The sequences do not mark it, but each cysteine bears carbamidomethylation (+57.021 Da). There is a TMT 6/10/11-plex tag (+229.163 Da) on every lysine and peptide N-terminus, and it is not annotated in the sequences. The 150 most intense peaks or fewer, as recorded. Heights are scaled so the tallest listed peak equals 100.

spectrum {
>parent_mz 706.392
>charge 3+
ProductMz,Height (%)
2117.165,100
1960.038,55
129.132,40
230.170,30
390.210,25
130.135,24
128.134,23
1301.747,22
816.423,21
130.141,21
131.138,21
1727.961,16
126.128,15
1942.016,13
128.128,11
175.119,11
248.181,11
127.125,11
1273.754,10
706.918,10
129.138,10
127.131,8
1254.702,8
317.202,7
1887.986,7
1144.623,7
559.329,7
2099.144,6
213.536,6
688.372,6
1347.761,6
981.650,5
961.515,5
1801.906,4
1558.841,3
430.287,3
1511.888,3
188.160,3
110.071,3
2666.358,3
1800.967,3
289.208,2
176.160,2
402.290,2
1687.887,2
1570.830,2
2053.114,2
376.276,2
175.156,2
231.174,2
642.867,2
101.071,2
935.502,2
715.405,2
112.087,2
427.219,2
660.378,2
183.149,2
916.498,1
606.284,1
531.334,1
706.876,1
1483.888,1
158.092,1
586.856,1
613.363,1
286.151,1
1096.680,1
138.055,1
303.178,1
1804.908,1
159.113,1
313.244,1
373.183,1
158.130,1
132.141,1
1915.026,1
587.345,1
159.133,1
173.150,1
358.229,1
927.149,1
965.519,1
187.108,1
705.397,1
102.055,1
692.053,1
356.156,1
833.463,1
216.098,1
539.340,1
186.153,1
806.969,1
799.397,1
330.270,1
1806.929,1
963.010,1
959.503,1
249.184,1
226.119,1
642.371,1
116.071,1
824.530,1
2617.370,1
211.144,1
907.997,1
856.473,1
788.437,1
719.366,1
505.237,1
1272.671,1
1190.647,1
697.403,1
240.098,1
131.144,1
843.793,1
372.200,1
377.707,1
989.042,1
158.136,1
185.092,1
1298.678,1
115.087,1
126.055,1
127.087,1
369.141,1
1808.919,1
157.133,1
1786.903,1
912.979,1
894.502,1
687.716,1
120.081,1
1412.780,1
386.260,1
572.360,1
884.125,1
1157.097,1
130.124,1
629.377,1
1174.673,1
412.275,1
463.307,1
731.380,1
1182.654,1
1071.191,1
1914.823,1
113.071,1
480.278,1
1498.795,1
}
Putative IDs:
1. SIEEQQKPLTDSQR - very strong, 99%
Elemental formula: C84[13C]8H155N23[15N]2O31 | Calculated monoisotopic mass: 2116.1530 Da | Backbone bonds with an ion: 13 of 13 | Source protein: Protein argonaute-2 (AGO2, Q9UKV8) | Position in protein: 242-255 | Measured neutral mass: 2116.154 Da | Order not fixed by the main ion series: none
Marked peaks:
101.071  immonium Q
102.055  immonium E
112.087  immonium R-NH3
126.128  tag reporter
127.125  tag reporter
127.131  tag reporter
128.128  tag reporter
128.134  tag reporter
129.132  tag reporter
129.138  tag reporter
130.135  tag reporter
130.141  tag reporter
131.138  tag reporter
131.144  tag reporter
132.141  tag reporter 13C
158.092  y1-NH3
175.119  y1
230.170  intact tag
231.174  intact tag 13C
286.151  y2-NH3
289.208  a1
303.178  y2
317.202  b1
372.200  y3-H2O
373.183  y3-NH3
390.210  y3
402.290  a2
412.275  b2-H2O
427.219  int. PLTD
430.287  b2
505.237  y4
531.334  a3
559.329  b3
587.345  y8^2
606.284  y5
642.371  b7-H2O^2
642.867  b7-NH3^2
660.378  a4
688.372  b4
715.405  y10^2
719.366  y6
788.437  a5
799.397  b5-NH3
806.969  b10^2
816.423  b5
907.997  b12^2
1273.754  a7
1301.747  b7
1412.780  y10-NH3
1483.888  a9
1511.888  b9
1558.841  y11
1687.887  y12
1727.961  b11
1800.967  y13
2117.165  p

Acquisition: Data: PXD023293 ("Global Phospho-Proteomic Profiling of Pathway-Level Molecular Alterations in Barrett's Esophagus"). Sample source (organism): Homo sapiens. Experimental condition: material: esophageal biopsy; multiplexed: Barrett's esophagus, paired adjacent normal and non-Barrett's control biopsies. The peptides come from proteins digested with trypsin. For these measurements the instrument was Q Exactive HF-X. Note that fragments of known charge are reported as if singly charged.